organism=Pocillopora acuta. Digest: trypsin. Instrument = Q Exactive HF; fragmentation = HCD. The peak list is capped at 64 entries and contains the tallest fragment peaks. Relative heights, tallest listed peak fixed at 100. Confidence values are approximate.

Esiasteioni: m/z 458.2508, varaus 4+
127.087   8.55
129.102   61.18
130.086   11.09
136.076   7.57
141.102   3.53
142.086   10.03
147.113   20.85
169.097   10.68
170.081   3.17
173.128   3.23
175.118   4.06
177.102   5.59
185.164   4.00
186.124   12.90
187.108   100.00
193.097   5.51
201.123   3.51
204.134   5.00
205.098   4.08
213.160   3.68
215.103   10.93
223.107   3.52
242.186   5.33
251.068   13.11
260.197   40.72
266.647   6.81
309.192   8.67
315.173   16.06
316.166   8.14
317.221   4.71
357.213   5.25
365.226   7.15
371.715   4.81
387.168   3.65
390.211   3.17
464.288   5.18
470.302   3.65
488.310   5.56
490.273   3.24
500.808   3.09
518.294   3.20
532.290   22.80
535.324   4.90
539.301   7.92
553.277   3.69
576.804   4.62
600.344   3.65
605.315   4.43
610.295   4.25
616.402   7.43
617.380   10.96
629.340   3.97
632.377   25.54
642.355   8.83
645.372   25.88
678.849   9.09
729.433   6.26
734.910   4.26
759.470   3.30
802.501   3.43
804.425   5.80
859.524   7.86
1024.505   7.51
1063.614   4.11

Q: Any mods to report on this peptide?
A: The answer is no.

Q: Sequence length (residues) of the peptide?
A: Peptide length = 17 residues.

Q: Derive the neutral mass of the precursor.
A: 1828.974 Da, from (m/z − 1.00728) × 4.

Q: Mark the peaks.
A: y1 +K 147.113; y2 +L 260.197; y4 +LD 488.310; y5 +K 616.402; y7 +SV 802.501; y8 +G 859.524; y10 +GF 1063.614; y12^2+ +GY 642.355; y14^2+ +GK 734.910; y14^3+ 490.273; y15^3+ +F 539.301; b2 +DV 215.103; y1-H2O 129.102; y1-NH3 130.086; y2-H2O 242.186; y3-H2O 357.213; y4-H2O 470.302; a2 187.108; FGKG internal 390.211; imm Y 136.076

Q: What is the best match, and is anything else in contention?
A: DVFGKGYGFGSVKLDLK [99%]
Probably mixed in: FLRDIPPAFLGK (3+), giving y2 204.134; y3 317.221; y4 464.288; b4 532.290; y5 535.324; y6 632.377; b5 645.372; y7 729.433